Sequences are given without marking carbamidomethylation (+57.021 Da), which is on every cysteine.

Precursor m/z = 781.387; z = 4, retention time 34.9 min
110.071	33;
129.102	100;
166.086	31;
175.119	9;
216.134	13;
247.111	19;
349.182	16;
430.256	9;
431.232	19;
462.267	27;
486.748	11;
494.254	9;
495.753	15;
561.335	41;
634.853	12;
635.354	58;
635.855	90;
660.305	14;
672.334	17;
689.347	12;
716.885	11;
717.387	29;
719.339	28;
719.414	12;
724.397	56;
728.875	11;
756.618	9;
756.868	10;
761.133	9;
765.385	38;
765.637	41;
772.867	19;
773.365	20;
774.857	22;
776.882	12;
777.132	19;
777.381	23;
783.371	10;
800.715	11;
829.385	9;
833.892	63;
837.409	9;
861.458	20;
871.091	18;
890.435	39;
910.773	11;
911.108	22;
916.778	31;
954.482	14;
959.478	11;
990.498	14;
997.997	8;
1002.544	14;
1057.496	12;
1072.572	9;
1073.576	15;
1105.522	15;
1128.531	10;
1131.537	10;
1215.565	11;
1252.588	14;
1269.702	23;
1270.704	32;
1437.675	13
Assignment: VM(ox)KHTTDLDASKITQGQFDEHYVLSSR (secure, 99%)
Modified residues: oxidation on M2
Molecular formula: C134H212N38O46S
Matched intensity: 58%
Protein: Creatine kinase S-type, mitochondrial (CKMT2, P17540)
Position in protein: 138-164
Order not fixed by the main ion series: T6-D7, L8-D9, G16-Q17
Peak annotations: 175.119 y1, 349.182 y3, 462.267 y4, 561.335 y5, 724.397 y6, 861.458 y7, 431.232 y7(2+), 990.498 y8, 495.753 y8(2+), 1105.522 y9, 1252.588 y10, 1437.675 y12, 719.339 y12(2+), 783.371 y13(2+), 833.892 y14(2+), 890.435 y15(2+), 954.482 y16(2+), 997.997 y17(2+), 689.347 y18(3+), 765.385 y20(3+), 837.409 y22(3+), 871.091 y23(3+), 916.778 y24(3+), 959.478 y25(3+), 756.618 y26(4+), 247.111 b2, 829.385 b7, 1057.496 b9, 1128.531 b10, 1215.565 b11, 672.334 b12(2+), 728.875 b13(2+), 1131.537 b20(2+), 486.748 y8-18(2+), 774.857 y13-17(2+), 494.254 b4-18, 776.882 precursor-18(4+), 777.132 precursor-17(4+), 216.134 int(SK), 110.071 H immonium, 756.868 y26(4+)+i, 777.381 precursor-17(4+)+i

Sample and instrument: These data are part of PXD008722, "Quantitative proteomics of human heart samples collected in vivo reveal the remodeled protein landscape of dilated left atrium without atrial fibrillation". The sample analysed here came from Homo sapiens. Recorded for this sample: material: right atrium biopsy; clinical group: mitral valve regurgitation; fraction: 5. The protein sample was treated with trypsin for digestion. MS instrument: Q Exactive | fragmentation: HCD.